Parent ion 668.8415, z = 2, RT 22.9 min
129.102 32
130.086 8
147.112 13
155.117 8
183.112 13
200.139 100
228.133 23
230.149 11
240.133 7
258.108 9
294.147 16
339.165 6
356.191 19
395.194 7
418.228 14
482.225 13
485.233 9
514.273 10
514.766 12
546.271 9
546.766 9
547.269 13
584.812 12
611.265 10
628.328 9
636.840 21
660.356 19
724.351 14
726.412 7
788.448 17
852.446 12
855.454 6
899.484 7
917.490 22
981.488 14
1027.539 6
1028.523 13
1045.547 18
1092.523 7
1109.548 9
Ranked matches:
* NLQEKLESTM(ox)K, probability 99%
Mods: oxidation on M10 | Calculated mass: 1335.6704 Da | Precursor error: -1.5 ppm | Share of listed intensity explained: 83% | Source protein: Inositol 1,4,5-trisphosphate-gated calcium channel ITPR1 (ITPR1, Q14643) | Measured neutral mass: 1335.668 Da | Order taken from the database: N1-L2
Fragment matches:
y1 147.112
y2 294.147
y3 395.194
y4 482.225
y5 611.265
y6 724.351
y7 852.446
y8 981.488
y9 1109.548
b2 228.133
b3 356.191
b4 485.233
b6 726.412
b7 855.454
y1-H2O 129.102
y1-NH3 130.086
y2-CH4SO 230.149
y4-CH4SO 418.228
y5-CH4SO 547.269
y6-CH4SO 660.356
y7-CH4SO 788.448
y8-CH4SO 917.490
y9-CH4SO 1045.547
y9-NH3 1092.523
y9-H2O^2 546.271
y9-NH3^2 546.766
b3-NH3 339.165
a2 200.139
parent-CH4SO^2 636.840
internal-QE 258.108

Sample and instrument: Species: Homo sapiens. Sample conditions: clinical group: histologically normal; time: fetal; material: testis; extract: basic reversed-phase peptide fractionation; method: basic reversed-phase fractionation, LTQ Orbitrap Elite; fraction: 17. Digestion: trypsin. The method of fragmentation was HCD.